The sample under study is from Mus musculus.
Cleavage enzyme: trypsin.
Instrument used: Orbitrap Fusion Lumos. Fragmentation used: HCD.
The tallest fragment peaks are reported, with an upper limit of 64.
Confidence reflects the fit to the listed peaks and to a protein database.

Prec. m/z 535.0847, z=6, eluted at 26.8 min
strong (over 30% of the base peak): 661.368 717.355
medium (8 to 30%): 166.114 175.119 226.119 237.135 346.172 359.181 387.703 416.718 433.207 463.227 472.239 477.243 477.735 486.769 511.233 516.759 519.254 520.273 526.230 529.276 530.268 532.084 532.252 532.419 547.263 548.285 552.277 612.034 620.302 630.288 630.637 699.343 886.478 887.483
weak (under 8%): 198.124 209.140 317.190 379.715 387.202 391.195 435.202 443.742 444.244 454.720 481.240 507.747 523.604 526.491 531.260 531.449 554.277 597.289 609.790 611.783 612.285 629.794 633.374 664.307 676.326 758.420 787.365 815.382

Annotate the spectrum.
m/z 166.114: y2++
m/z 175.119: y1
m/z 209.140: a2
m/z 237.135: b2
m/z 346.172: b6++
m/z 416.718: y7++
m/z 472.239: y8-H2O++
m/z 481.240: y8++
m/z 511.233: b10++
m/z 516.759: y9++
m/z 530.268: y4-NH3
m/z 532.084: parent-H2O^6
m/z 532.252: parent-NH3^6
m/z 532.419: parent-NH3^6 iso1
m/z 552.277: y10++
m/z 554.277: b5
m/z 609.790: y11++
m/z 630.288: b18+++
m/z 630.637: y17+++
m/z 676.326: y18+++
m/z 815.382: y23+++

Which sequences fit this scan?
HVMSVHASGDASHTARDEVDAAESTPTDRR - 99%
Probably co-isolated: APEHIIPQPTQTDR (3+), giving y3 391.195, b4 435.202, y4 519.254, b5 548.285, y5 620.302, b6 661.368, y6 717.355, b7 758.420, b8 886.478